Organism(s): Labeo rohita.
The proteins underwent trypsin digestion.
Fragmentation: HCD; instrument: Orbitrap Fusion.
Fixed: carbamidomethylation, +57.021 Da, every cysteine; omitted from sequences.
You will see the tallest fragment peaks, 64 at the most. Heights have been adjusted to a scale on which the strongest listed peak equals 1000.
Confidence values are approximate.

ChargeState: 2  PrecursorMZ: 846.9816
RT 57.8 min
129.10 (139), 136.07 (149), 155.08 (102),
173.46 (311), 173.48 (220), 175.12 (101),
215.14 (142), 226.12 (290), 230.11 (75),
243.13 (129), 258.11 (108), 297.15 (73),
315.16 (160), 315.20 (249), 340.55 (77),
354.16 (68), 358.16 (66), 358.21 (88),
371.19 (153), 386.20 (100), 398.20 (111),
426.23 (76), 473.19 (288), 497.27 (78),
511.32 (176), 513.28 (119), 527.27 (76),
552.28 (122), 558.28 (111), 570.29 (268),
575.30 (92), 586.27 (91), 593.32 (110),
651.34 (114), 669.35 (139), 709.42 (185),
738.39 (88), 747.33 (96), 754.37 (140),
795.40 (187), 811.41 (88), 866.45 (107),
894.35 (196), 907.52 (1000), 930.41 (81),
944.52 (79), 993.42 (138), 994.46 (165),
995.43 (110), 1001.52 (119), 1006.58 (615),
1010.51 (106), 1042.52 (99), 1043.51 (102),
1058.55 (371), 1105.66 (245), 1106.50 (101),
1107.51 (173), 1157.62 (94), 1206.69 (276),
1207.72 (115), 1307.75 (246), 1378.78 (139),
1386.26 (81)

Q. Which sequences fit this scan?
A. GSVAATTVVPTPTPVPAK
Assignment confidence: 99%

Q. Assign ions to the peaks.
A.
- 129.10: y1-H2O+
- 226.12: b3-H2O+
- 297.15: b4-H2O+
- 315.16: b4+
- 315.20: y3+
- 358.21: a5+
- 386.20: b5+
- 511.32: y5+
- 593.32: PTPTPV internal
- 669.35: b8-H2O+
- 709.42: y7+
- 907.52: y9+
- 1006.58: y10+
- 1105.66: y11+
- 1206.69: y12+
- 1307.75: y13+
- 1378.78: y14+
Likely co-fragmented peptide: LEDDILVM[Oxidation]EDQNNK (2+), giving b2+ 243.13, b4+ 473.19, b5+ 586.27, y7+ 894.35, y8+ 993.42, y9+ 1106.50